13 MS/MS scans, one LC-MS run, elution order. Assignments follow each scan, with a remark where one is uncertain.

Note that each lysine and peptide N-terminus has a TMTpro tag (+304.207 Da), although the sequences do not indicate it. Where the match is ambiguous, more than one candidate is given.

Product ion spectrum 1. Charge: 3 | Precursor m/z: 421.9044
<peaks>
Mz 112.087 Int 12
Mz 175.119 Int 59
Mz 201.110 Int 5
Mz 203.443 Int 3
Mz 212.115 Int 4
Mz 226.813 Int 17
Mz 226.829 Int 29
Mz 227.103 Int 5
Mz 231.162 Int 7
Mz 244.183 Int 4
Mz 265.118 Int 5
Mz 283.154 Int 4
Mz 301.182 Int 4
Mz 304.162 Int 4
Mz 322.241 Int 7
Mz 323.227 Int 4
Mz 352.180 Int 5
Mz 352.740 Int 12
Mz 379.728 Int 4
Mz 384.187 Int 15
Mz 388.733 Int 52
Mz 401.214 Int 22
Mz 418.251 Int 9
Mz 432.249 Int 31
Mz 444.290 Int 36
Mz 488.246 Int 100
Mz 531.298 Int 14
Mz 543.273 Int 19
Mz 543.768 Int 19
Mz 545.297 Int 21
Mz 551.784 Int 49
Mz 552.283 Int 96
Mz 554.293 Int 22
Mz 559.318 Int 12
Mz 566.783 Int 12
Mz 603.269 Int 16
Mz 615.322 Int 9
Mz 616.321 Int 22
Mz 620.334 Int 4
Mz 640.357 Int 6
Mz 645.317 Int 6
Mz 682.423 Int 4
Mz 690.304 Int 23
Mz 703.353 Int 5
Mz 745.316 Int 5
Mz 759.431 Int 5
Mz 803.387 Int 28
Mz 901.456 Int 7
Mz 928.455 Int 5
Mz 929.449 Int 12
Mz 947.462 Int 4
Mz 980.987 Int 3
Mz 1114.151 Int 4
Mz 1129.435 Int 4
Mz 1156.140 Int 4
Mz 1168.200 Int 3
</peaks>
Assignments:
y1	175.119
y2	304.162
y3	401.214
y3++	201.110
y4	488.246
y5	603.269
y6	690.304
y7	803.387
b1++	231.162
b4++	388.733
b5++	432.249
b7++	545.297
y3-NH3	384.187
b4-NH3	759.431
b4-H2O++	379.728
internal PE	227.103
imm. R-NH3	112.087
Sequence: RLSDSPER (99%)
Intensity explained: 45% | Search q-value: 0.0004 | Residues whose order the peaks leave open: none

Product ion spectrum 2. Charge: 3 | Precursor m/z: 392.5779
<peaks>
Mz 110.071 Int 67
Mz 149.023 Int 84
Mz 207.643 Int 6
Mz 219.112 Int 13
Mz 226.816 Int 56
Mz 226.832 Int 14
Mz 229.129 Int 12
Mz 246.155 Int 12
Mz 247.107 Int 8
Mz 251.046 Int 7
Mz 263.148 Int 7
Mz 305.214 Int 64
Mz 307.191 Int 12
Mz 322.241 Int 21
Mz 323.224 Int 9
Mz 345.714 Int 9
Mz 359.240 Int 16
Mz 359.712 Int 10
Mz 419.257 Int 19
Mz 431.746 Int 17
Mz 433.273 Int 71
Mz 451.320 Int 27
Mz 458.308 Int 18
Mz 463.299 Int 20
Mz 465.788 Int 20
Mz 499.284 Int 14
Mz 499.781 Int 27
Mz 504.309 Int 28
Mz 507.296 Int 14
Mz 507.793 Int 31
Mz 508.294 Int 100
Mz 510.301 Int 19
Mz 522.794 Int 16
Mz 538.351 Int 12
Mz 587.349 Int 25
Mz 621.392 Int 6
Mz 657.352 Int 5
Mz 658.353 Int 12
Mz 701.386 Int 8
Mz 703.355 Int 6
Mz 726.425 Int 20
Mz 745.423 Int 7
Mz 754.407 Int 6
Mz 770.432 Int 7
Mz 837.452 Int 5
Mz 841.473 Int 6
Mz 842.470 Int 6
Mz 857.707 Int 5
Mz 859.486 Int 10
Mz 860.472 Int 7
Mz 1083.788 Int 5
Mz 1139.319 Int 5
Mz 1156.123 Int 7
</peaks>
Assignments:
y2	246.155
y3	359.240
y4	458.308
y5	587.349
b1	433.273
b3++	359.712
b5++	465.788
y2-NH3	229.129
y6-NH3	726.425
b3-NH3	701.386
intact tag	305.214
Sequence: QREVLAR (98%)
Intensity explained: 27% | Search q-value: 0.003 | Residues whose order the peaks leave open: A6-R7

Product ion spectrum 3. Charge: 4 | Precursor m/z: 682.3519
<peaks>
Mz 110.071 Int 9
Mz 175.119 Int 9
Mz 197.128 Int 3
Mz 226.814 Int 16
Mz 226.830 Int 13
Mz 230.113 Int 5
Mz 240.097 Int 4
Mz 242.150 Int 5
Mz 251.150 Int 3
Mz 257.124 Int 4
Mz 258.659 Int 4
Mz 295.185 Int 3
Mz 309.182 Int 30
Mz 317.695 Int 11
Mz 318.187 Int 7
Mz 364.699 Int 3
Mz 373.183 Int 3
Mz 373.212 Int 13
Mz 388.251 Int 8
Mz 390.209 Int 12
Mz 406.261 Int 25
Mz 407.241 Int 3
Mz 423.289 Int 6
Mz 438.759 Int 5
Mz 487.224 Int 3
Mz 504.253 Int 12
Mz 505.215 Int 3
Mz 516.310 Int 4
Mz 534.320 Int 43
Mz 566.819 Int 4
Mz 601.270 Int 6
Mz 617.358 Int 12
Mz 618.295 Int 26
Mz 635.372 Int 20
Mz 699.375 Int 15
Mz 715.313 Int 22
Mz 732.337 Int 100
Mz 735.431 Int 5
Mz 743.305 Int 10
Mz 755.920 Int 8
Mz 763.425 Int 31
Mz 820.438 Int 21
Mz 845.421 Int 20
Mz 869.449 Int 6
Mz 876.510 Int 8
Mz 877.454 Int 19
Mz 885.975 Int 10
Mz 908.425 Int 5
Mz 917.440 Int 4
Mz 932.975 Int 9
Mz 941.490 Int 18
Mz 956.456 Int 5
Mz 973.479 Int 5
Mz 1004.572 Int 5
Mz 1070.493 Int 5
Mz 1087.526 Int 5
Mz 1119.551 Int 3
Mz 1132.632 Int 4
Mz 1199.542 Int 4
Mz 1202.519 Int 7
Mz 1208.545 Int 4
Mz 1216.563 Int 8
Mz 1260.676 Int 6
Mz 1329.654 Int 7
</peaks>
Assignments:
y1	175.119
y3	390.209
y4	504.253
y5	618.295
y6	732.337
y7	845.421
y8	973.479
y9	1087.526
y10	1216.563
y11	1329.654
b1	406.261
b2	534.320
b3	635.372
b4	763.425
b5	876.510
b6	1004.572
b7	1132.632
b8	1260.676
b9++	699.375
b10++	755.920
b11++	820.438
b12++	877.454
b13++	941.490
y3-NH3	373.183
y4-NH3	487.224
y5-NH3	601.270
y6-NH3	715.313
y8-NH3	956.456
y9-NH3	1070.493
y10-NH3	1199.542
y15-NH3++	917.440
b2-H2O	516.310
b3-H2O	617.358
b13-NH3++	932.975
a4	735.431
internal QT	230.113
internal QL	242.150
internal HL	251.150
internal QQ	257.124
imm. H	110.071
Sequence: TQTQLQQQHLENQINNNSQR (99%)
Intensity explained: 75% | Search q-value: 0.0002 | Residues whose order the peaks leave open: S18-Q19

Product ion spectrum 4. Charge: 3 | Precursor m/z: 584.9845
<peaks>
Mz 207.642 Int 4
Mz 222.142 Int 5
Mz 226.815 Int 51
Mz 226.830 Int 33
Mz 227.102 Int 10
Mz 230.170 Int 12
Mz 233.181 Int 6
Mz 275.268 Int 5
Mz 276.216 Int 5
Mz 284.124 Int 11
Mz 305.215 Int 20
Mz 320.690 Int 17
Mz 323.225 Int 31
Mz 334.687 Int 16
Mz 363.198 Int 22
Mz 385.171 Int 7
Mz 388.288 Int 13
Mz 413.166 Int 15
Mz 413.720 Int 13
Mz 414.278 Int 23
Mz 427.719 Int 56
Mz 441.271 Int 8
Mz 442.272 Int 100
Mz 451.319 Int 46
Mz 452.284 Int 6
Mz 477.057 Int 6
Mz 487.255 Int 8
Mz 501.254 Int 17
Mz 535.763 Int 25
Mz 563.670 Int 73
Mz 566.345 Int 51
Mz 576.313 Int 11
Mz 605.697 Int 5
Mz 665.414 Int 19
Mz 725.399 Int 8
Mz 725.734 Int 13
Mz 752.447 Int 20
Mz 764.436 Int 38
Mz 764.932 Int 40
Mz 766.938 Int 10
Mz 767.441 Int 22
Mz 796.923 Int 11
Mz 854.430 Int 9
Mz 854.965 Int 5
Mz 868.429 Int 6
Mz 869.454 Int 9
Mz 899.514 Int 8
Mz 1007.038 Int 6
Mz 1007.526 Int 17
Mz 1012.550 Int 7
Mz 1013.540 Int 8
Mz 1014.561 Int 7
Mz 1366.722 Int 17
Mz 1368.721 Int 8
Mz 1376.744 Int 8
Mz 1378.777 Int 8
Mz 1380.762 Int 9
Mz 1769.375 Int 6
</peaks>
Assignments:
y1	451.319
y2	566.345
y3	665.414
y4	752.447
y5	899.514
b1	442.272
b3++	334.687
b4++	363.198
b5	854.430
b5++	427.719
b6++	501.254
b7-H2O++	535.763
a1	414.278
internal PEG	284.124
internal PEGE	413.166
intact tag	305.215
Sequence: HPEGEFSVDK (99%)
Intensity explained: 44% | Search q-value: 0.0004 | Residues whose order the peaks leave open: P2-E3

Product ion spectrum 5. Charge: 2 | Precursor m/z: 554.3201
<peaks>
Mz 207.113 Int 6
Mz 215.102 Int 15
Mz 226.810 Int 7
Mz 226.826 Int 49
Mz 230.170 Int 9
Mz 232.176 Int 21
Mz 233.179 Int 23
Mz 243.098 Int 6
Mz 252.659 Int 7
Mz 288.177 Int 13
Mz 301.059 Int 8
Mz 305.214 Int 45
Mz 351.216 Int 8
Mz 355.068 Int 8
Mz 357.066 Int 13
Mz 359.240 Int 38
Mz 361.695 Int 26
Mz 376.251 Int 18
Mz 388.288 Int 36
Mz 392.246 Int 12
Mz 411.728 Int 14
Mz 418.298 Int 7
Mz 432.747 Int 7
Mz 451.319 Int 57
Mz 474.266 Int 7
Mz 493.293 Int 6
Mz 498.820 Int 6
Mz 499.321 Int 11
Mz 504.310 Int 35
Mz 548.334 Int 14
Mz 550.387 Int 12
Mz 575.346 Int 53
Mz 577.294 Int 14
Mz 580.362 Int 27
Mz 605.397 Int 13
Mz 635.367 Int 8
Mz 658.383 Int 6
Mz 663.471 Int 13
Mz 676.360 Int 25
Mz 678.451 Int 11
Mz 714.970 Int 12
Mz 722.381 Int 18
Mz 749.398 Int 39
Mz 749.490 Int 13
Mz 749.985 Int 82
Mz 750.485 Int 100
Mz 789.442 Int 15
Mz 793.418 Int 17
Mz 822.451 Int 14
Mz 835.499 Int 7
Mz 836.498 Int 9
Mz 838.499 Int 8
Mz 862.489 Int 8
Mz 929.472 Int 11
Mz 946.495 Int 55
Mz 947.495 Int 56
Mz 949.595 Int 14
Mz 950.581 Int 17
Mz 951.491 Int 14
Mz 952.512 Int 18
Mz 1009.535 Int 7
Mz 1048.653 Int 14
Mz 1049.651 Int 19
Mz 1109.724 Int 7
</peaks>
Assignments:
y3	359.240
y4	474.266
b1	418.298
b4	749.398
b5	862.489
intact tag	305.214
Sequence: LSEDLAR (45%); or ISEDLAR (45%)
Leucine and isoleucine cannot be told apart here.

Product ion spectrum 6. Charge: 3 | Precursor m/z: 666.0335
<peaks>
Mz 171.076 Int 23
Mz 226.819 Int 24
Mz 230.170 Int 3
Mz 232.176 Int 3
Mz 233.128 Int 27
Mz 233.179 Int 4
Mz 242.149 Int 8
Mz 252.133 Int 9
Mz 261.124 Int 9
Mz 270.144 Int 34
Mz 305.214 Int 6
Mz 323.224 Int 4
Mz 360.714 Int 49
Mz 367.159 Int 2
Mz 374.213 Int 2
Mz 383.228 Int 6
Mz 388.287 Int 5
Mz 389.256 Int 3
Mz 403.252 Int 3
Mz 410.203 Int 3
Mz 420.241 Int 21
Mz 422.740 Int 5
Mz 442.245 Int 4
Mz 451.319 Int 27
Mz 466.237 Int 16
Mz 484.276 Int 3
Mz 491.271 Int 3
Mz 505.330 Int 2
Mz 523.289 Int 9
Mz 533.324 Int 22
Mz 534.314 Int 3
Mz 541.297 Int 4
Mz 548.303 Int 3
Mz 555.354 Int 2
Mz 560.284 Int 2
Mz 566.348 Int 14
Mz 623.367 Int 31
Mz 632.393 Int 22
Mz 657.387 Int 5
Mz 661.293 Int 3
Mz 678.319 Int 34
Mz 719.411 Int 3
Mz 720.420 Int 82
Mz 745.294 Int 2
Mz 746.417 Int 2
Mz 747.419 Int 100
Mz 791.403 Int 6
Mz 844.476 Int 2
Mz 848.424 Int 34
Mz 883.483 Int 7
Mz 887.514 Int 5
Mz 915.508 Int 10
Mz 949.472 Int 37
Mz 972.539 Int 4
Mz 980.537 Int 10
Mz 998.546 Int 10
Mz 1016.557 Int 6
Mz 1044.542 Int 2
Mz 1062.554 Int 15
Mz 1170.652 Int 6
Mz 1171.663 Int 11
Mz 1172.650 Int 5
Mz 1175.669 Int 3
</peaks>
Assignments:
y1	451.319
y2	566.348
y3	623.367
y4	720.420
y4++	360.714
y5	883.483
y5++	442.245
y6	980.537
y7++	541.297
b1	420.241
b2	533.324
b3	632.393
b4	747.419
b5	844.476
b6	915.508
b7	1016.557
b7-H2O	998.546
a2	505.330
a6	887.514
internal PY-CO	233.128
internal PAT-H2O	252.133
internal PY	261.124
internal PAT	270.144
intact tag	305.214
Sequence: DIVDPATPYPGDK (99%)
Intensity explained: 62% | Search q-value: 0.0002 | Residues whose order the peaks leave open: none

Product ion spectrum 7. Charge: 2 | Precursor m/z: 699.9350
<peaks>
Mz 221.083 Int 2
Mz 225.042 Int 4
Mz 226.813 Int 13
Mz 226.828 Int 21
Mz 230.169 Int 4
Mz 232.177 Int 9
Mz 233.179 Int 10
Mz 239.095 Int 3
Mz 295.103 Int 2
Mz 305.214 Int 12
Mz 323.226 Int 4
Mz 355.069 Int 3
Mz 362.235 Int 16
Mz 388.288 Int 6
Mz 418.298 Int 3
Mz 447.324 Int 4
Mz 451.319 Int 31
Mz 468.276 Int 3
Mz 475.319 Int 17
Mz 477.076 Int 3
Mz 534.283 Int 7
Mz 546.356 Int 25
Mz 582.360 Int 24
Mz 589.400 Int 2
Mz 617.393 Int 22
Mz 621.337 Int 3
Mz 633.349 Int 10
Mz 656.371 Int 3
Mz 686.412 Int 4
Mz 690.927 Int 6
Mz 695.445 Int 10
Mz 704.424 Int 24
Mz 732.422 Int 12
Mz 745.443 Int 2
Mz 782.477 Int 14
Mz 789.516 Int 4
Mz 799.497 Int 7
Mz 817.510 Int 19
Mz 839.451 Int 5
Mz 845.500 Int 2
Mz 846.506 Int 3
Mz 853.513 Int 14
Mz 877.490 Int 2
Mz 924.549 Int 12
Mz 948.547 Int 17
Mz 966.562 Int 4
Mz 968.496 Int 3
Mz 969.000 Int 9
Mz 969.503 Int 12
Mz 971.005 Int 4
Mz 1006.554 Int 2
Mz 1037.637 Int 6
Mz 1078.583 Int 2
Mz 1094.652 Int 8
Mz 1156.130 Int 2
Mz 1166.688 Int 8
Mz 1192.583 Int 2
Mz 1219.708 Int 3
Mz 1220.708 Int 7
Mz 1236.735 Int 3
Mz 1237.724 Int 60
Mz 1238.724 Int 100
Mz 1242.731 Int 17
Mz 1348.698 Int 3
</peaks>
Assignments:
y1	451.319
y2	582.360
y3	695.445
y4	782.477
y5	853.513
y6	924.549
y7	1037.637
b1	362.235
b2	475.319
b3	546.356
b4	617.393
b5	704.424
b6	817.510
b7	948.547
b5-H2O	686.412
b6-H2O	799.497
a2	447.324
a4	589.400
a6	789.516
prec-H2O++	690.927
intact tag	305.214
Sequence: GLAASLMK (99%)
Intensity explained: 43% | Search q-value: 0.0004 | Residues whose order the peaks leave open: none

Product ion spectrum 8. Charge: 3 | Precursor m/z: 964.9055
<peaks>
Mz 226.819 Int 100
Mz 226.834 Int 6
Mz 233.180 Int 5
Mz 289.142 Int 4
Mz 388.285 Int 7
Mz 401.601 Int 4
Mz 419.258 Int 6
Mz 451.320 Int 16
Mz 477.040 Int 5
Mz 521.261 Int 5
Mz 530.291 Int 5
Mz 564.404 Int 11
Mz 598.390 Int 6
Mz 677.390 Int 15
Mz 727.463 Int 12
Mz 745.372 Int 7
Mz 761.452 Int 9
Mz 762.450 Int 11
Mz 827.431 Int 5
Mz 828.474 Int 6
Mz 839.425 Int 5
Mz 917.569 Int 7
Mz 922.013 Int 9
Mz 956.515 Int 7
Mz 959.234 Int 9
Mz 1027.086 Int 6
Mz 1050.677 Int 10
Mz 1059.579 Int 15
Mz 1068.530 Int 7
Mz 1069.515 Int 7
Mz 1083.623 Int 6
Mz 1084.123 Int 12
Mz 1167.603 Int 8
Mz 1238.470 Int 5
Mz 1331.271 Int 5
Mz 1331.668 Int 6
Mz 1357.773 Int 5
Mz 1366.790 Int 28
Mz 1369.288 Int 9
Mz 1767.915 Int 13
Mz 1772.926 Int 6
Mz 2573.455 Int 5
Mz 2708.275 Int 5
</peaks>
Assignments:
y1	451.320
y2	564.404
y3	727.463
y10++	917.569
b3	677.390
b7	1059.579
b7++	530.291
b11++	922.013
b13++	1027.086
b14++	1083.623
prec-NH3+++	959.234
b14++ isotope	1084.123
Sequence: TRDPAVDKYSTPLLYLK (90%)
Intensity explained: 28% | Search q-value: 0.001 | Residues whose order the peaks leave open: T1-D3, P4-D7, K8-T11, P12-L13

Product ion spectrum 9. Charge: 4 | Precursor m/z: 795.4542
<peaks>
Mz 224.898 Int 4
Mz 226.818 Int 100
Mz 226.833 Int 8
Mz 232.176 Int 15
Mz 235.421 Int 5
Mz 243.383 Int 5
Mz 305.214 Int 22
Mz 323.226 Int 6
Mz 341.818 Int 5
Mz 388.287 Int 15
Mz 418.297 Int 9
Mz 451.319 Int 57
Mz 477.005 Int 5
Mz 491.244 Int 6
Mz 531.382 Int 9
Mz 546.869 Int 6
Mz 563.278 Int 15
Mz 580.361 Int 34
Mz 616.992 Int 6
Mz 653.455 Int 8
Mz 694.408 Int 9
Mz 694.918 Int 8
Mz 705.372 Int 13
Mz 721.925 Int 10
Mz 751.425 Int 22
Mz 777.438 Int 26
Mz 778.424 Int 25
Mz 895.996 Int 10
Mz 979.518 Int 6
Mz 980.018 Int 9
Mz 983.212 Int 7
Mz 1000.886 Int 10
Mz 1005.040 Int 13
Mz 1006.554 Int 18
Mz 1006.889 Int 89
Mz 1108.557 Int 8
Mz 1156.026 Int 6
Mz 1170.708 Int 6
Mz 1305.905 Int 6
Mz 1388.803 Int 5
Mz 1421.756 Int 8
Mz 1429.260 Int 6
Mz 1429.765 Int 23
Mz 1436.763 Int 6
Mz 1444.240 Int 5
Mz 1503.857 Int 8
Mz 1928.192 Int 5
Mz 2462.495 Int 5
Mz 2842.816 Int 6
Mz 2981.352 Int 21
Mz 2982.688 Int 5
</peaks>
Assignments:
y7	1170.708
y9	1388.803
y9++	694.918
y10	1503.857
y14++	979.518
y16++	1108.557
b1	418.297
b2	531.382
b4++	546.869
b10++	895.996
b12++	1005.040
intact tag	305.214
y14++ isotope	980.018
Sequence: LLKEEGYSFDFAYTSVLKR (90%)
Intensity explained: 16% | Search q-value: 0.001 | Residues whose order the peaks leave open: G6-F9, F11-A12, Y13-R19

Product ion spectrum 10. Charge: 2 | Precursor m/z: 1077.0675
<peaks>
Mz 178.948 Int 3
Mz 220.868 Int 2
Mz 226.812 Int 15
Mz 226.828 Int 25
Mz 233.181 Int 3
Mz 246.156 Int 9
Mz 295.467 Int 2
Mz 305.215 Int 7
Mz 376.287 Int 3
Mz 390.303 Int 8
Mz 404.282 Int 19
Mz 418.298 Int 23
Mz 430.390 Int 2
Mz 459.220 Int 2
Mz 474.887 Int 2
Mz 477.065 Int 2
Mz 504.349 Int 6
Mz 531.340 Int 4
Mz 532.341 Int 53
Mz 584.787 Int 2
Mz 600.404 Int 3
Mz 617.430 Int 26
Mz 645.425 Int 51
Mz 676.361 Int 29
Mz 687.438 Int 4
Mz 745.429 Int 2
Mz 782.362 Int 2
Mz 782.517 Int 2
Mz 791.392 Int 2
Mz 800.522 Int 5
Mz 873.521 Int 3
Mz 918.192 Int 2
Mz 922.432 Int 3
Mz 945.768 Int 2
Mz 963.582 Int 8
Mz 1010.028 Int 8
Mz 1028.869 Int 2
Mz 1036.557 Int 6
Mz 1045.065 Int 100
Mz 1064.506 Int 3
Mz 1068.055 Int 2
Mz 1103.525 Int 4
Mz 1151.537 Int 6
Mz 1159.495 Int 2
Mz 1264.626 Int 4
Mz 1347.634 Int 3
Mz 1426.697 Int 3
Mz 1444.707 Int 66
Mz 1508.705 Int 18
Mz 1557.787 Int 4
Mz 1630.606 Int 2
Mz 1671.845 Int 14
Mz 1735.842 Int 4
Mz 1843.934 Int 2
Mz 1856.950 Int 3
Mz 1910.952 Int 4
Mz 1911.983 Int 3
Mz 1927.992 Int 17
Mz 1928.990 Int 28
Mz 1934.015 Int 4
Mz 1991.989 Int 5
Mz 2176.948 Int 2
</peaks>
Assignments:
y2	246.156
y6	676.361
y7	791.392
y8	922.432
y10	1064.506
y11	1151.537
y12	1264.626
y14	1508.705
y16	1735.842
b1	418.298
b2	532.341
b3	645.425
y4-NH3	459.220
y14-CH4SO	1444.707
y15-CH4SO	1557.787
y16-CH4SO	1671.845
a1	390.303
a2	504.349
a3	617.430
prec-CH4SO++	1045.065
prec-H2O++	1068.055
intact tag	305.215
Sequence: LNIPM(ox)LSAAMDTVTEAR (99%)
Intensity explained: 67% | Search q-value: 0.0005 | Residues whose order the peaks leave open: P4-M5, T12-E15, A16-R17

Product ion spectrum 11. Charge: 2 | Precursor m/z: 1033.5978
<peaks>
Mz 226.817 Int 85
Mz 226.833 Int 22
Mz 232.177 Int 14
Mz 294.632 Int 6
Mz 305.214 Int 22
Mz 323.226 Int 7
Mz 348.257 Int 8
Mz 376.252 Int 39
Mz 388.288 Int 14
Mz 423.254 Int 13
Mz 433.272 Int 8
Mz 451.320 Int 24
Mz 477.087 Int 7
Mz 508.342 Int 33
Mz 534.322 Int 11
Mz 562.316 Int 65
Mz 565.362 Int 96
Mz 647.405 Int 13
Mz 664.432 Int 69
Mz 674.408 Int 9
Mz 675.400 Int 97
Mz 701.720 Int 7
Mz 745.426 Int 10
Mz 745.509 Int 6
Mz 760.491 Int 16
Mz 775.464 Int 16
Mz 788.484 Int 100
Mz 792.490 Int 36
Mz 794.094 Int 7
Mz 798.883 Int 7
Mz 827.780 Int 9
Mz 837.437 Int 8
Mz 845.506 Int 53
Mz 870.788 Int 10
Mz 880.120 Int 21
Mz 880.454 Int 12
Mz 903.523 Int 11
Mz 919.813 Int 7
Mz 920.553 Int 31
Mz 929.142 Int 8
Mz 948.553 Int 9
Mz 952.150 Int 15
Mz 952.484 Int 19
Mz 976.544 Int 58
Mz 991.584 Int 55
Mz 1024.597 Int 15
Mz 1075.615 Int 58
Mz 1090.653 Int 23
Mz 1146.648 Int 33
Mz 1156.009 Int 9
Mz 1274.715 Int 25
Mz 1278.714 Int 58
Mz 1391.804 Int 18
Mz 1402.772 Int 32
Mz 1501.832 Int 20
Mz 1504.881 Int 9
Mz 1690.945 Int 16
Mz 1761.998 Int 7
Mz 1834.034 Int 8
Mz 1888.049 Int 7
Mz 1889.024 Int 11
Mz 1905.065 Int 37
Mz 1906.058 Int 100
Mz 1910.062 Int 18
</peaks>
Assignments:
y1	451.320
y2	508.342
y3	565.362
y4	664.432
y5	792.490
y6	920.553
y7	991.584
y8	1090.653
y10	1278.714
y11	1391.804
y12	1504.881
y14	1690.945
b1	376.252
b2	433.272
b3	562.316
b4	675.400
b5	788.484
b6	845.506
b7	976.544
b8	1075.615
b9	1146.648
b10	1274.715
b11	1402.772
b12	1501.832
y4-NH3	647.405
y5-NH3	775.464
y6-NH3	903.523
a1	348.257
a3	534.322
a5	760.491
a7	948.553
prec-H2O++	1024.597
intact tag	305.214
Sequence: AGELIGMVAQQVGGK (99%)
Intensity explained: 69% | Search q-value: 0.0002 | Residues whose order the peaks leave open: none

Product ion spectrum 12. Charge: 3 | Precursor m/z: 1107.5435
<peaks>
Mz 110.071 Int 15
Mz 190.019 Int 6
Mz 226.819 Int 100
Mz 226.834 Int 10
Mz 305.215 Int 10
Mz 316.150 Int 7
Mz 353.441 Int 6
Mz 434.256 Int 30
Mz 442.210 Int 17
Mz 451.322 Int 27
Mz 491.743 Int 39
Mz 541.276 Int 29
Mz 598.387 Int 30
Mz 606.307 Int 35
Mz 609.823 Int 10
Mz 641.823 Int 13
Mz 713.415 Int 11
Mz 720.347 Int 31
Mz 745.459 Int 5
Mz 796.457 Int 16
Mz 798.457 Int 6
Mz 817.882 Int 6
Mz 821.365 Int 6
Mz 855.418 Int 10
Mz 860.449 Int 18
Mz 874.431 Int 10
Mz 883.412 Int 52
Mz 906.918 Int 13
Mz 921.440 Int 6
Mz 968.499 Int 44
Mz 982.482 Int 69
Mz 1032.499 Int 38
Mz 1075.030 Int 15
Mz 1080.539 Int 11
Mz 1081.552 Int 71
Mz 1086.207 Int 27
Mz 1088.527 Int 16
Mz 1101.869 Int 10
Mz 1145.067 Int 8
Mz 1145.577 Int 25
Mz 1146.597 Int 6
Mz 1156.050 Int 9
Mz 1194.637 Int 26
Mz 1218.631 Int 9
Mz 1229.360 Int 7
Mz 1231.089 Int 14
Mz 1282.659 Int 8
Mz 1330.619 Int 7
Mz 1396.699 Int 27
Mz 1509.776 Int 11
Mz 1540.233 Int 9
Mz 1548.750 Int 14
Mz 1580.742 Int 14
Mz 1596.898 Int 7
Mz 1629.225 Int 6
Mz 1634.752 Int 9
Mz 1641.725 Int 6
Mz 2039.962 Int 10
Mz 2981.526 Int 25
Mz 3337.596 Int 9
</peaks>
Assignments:
y1	451.322
y2	598.387
y3	713.415
y4	860.449
y6	1032.499
y7	1145.577
y8	1282.659
y8++	641.823
y11	1641.725
y11++	821.365
y15	2039.962
b1	434.256
b3	606.307
b4	720.347
b5	883.412
b6	982.482
b7	1081.552
b8	1194.637
b10	1396.699
b11	1509.776
b17++	1088.527
b18++	1145.067
b20++	1231.089
y4-CH4SO	796.457
y6-CH4SO	968.499
y8-CH4SO++	609.823
y12-CH4SO	1634.752
a5	855.418
prec-CH4SO+++	1086.207
prec-NH3+++	1101.869
internal LSD	316.150
imm. H	110.071
intact tag	305.215
Sequence: EGDNYVVLSDILGDEDHLGDM(ox)DFK (99%)
Intensity explained: 65% | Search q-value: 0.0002 | Residues whose order the peaks leave open: G2-D3, L12-G13, D14-D16, G19-D20

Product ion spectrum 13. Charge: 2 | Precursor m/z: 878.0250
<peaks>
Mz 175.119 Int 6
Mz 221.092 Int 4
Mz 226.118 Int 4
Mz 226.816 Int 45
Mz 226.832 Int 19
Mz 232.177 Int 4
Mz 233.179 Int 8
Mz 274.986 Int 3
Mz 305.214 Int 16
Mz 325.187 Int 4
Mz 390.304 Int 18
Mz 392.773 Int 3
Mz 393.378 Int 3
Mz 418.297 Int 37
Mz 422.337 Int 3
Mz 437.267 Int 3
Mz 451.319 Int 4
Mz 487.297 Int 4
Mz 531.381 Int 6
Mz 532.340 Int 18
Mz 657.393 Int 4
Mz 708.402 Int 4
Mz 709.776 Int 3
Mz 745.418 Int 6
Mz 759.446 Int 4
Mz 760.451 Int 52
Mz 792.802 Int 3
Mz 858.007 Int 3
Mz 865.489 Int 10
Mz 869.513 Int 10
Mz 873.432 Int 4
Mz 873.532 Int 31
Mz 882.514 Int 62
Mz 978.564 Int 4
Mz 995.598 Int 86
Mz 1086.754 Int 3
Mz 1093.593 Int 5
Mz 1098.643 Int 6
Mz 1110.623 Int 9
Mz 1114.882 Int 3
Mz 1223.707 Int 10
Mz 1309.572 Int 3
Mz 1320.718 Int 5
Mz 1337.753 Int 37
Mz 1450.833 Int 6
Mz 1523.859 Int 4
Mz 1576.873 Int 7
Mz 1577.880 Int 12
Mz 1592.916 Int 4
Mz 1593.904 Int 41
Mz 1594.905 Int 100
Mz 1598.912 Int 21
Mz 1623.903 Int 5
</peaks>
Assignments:
y1	175.119
y4	487.297
y9	882.514
y10	995.598
y11	1110.623
y12	1223.707
y13	1337.753
b1	418.297
b2	532.340
b4	760.451
b5	873.532
b8	1098.643
y9-NH3	865.489
y10-NH3	978.564
y11-NH3	1093.593
y13-NH3	1320.718
a1	390.304
prec-NH3++	869.513
internal PGA	226.118
internal PGAV	325.187
intact tag	305.214
Sequence: INLDIPGAVAQALR (99%)
Intensity explained: 56% | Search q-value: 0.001 | Residues whose order the peaks leave open: P6-A8, V9-A10, Q11-L13

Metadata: The proteins were cleaved with trypsin. These spectra were measured on Orbitrap Fusion Lumos.